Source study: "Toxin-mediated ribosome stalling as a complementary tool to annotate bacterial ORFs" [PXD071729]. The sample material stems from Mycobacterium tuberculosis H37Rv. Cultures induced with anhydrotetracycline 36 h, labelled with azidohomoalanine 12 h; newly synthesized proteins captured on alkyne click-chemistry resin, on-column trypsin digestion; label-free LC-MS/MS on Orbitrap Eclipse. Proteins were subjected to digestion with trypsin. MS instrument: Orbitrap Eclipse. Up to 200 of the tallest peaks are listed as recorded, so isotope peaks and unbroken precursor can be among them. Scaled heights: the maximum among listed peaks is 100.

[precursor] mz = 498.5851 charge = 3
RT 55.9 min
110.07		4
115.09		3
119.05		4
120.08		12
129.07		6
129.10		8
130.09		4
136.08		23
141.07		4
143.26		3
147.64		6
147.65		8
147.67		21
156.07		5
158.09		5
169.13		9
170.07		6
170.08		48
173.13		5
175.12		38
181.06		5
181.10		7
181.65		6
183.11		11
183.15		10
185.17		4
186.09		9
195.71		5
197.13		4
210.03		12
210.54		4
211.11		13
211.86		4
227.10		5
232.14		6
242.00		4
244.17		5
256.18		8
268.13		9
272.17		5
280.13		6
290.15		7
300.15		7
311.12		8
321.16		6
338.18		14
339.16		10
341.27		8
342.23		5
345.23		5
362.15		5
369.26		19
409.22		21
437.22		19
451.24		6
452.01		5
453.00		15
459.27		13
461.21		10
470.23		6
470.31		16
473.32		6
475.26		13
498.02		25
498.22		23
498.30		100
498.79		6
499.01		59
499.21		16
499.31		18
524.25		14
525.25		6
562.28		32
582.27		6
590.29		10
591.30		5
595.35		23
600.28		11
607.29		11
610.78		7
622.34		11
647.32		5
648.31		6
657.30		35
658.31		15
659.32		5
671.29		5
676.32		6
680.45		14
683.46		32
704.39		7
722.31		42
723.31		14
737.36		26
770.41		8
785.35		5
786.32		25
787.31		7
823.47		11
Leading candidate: RVIEPIDM(+15.99)DAYR (almost certain)
Modified residues: oxidation on M8
Molecular formula: C64H104N18O21S
Share of listed intensity explained: 26%
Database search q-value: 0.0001
Species: Mycobacterium tuberculosis
Measured neutral mass: 1492.733 Da
Explained peaks: 175.12 [y1], 338.18 [y2], 409.22 [y3], 524.25 [y4], 671.29 [y5], 786.32 [y6], 256.18 [b2], 369.26 [b3], 595.35 [b5], 823.47 [b7], 158.09 [y1-NH3], 321.16 [y2-NH3], 607.29 [y5-CH4SO], 722.31 [y6-CH4SO], 610.78 [y10-H2O++], 120.08 [b2-NH3++], 341.27 [a3], 136.08 [immonium Y], 525.25 [y4 iso1], 723.31 [y6-CH4SO iso1], 787.31 [y6 iso1]